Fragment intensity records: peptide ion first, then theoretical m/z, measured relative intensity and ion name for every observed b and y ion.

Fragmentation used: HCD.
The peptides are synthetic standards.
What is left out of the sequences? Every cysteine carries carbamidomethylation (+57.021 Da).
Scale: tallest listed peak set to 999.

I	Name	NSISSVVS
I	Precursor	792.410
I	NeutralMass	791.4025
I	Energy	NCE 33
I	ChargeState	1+
peak_mz, intensity, ion
202.082, 470, b2
205.118, 100, y2
315.166, 999, b3
402.198, 360, b4
489.230, 120, b5
588.299, 70, b6
//

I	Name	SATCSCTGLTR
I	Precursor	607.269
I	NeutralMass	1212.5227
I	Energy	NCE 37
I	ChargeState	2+
peak_mz, intensity, ion
159.076, 280, b2
175.119, 160, y1
260.124, 80, b3
276.167, 120, y2
389.251, 50, y3
446.272, 220, y4
477.710, 20, y8^2
547.320, 270, y5
707.350, 380, y6
794.383, 999, y7
954.413, 460, y8
1055.461, 220, y9
//

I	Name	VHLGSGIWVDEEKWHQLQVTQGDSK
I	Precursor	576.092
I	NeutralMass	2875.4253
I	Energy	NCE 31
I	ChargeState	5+
peak_mz, intensity, ion
147.113, 170, y1
234.145, 749, y2
237.135, 589, b2
267.630, 20, y5^2
318.153, 60, y6^2
349.172, 60, y3
350.219, 280, b3
406.193, 420, y4
425.732, 80, b8^2
488.259, 10, y9^2
494.272, 50, b5
532.780, 20, b10^2
534.252, 430, y5
551.294, 999, b6
552.288, 300, y10^2
620.818, 70, y11^2
634.648, 60, b16^3
635.299, 480, y6
643.310, 90, y16^3
664.378, 629, b7
672.343, 40, b17^3
676.332, 240, y17^3
713.857, 30, y12^2
715.029, 70, b18^3
725.870, 20, b13^2
734.368, 210, y7
738.359, 180, y18^3
777.905, 70, y13^2
842.426, 40, y14^2
843.428, 30, b22^3
850.457, 170, b8
862.427, 110, y8
887.439, 40, b15^2
906.947, 40, y15^2
949.525, 20, b9
951.468, 40, b16^2
964.461, 240, y16^2
975.511, 100, y9
1008.010, 30, b17^2
1013.995, 70, y17^2
1103.569, 40, y10
1240.628, 30, y11
1426.707, 20, y12
//

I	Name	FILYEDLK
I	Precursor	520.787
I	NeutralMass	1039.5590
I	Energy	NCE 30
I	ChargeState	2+
peak_mz, intensity, ion
147.113, 50, y1
260.197, 130, y2
261.160, 300, b2
374.244, 20, b3
375.224, 80, y3
390.711, 10, y6^2
504.266, 100, y4
667.330, 290, y5
780.414, 999, y6
893.498, 80, y7
//

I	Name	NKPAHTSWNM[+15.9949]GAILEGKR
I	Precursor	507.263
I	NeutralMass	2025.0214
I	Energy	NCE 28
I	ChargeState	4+
peak_mz, intensity, ion
175.119, 208, y1
243.145, 83, b2
274.651, 125, b5^2
301.685, 208, y5^2
325.174, 83, b6^2
358.227, 166, y6^2
360.235, 375, y3
393.745, 83, y7^2
395.182, 250, b10^3
414.189, 208, b11^3
437.868, 83, b12^3
461.730, 42, b8^2
489.278, 708, y4
495.774, 83, y9^2
518.752, 208, b9^2
539.272, 83, y14^3
548.294, 125, b5
552.795, 125, y10^2
592.269, 42, b10^2
595.302, 749, y16^3
602.362, 999, y5
620.780, 458, b11^2
638.000, 125, y17^3
645.835, 166, y11^2
656.299, 624, b12^2
689.351, 208, y12^2
712.841, 208, b13^2
715.446, 624, y6
739.875, 166, y13^2
786.483, 83, y7
843.505, 166, y8
//

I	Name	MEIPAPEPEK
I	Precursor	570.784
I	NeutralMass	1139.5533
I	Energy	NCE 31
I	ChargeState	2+
peak_mz, intensity, ion
147.113, 20, y1
261.090, 939, b2
300.155, 10, y5^2
373.208, 220, y3
374.174, 90, b3
384.200, 180, y7^2
440.742, 60, y8^2
599.304, 330, y5
670.341, 80, y6
767.393, 999, y7
880.477, 120, y8
1009.520, 20, y9
//

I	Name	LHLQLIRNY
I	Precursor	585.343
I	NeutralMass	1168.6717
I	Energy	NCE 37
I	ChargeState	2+
peak_mz, intensity, ion
182.081, 20, y1
251.150, 999, b2
296.124, 20, y2
364.234, 200, b3
452.225, 80, y3
492.293, 50, b4
528.801, 200, y8^2
565.309, 100, y4
605.377, 30, b5
678.393, 190, y5
806.452, 559, y6
919.536, 949, y7
1056.595, 30, y8
//

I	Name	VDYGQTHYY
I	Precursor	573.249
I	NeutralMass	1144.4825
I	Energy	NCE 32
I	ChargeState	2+
peak_mz, intensity, ion
182.081, 150, y1
215.103, 759, b2
345.145, 130, y2
435.187, 30, b4
466.201, 120, y7^2
482.203, 629, y3
583.251, 350, y4
711.310, 140, y5
768.331, 999, y6
801.353, 30, b7
931.394, 809, y7
1046.421, 709, y8
//

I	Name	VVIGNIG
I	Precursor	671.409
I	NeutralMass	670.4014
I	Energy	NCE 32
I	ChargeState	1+
peak_mz, intensity, ion
189.123, 250, y2
199.144, 999, b2
303.166, 62, y3
312.228, 203, b3
360.188, 78, y4
369.250, 156, b4
473.272, 219, y5
483.293, 500, b5
596.377, 297, b6
//

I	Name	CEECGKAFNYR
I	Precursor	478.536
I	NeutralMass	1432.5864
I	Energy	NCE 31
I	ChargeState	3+
peak_mz, intensity, ion
175.119, 140, y1
290.081, 260, b2
300.150, 20, y4^2
338.182, 160, y2
399.716, 90, y6^2
419.123, 130, b3
428.227, 250, y7^2
452.225, 440, y3
508.243, 679, y8^2
572.764, 440, y9^2
579.154, 20, b4
599.294, 649, y4
636.175, 20, b5
637.285, 340, y10^2
670.331, 999, y5
798.426, 100, y6
855.447, 250, y7
1015.478, 40, y8
//

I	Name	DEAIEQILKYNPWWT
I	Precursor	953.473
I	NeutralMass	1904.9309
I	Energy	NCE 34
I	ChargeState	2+
peak_mz, intensity, ion
245.077, 599, b2
306.145, 280, y2
316.114, 999, b3
429.198, 230, b4
492.224, 20, y3
520.785, 30, b9^2
558.241, 100, b5
589.277, 150, y4
659.338, 20, b11^2
686.299, 140, b6
703.320, 20, y5
707.864, 20, b12^2
799.383, 160, b7
912.467, 70, b8
994.478, 50, y7
1040.562, 20, b9
1107.562, 40, y8
1203.626, 50, b10
1220.646, 10, y9
1317.668, 40, b11
//

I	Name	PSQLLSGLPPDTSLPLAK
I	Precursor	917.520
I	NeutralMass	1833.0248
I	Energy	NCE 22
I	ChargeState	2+
peak_mz, intensity, ion
147.113, 10, y1
218.150, 10, y2
313.151, 50, b3
426.235, 100, b4
428.287, 90, y4
539.319, 130, b5
626.351, 70, b6
683.372, 70, b7
729.451, 30, y7
796.456, 539, b8
825.477, 10, y16^2
893.509, 20, b9
941.530, 30, y9
1038.583, 999, y10
1105.589, 20, b11
1151.667, 50, y11
1208.688, 120, y12
1295.721, 190, y13
1406.753, 50, b14
1408.805, 60, y14
1521.889, 20, y15
//

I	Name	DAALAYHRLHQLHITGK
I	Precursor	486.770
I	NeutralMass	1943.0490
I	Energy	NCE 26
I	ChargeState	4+
peak_mz, intensity, ion
147.113, 10, y1
187.071, 312, b2
204.134, 31, y2
258.108, 156, b3
305.182, 52, y3
371.193, 21, b4
418.266, 21, y4
447.262, 42, y11^3
467.267, 21, y8^2
501.616, 156, y12^3
525.295, 552, y13^3
555.325, 31, y5
562.990, 614, y14^3
586.669, 999, y15^3
601.859, 31, y10^2
610.348, 42, y16^3
668.409, 21, y6
670.389, 83, y11^2
751.921, 83, y12^2
787.439, 156, y13^2
796.468, 21, y7
//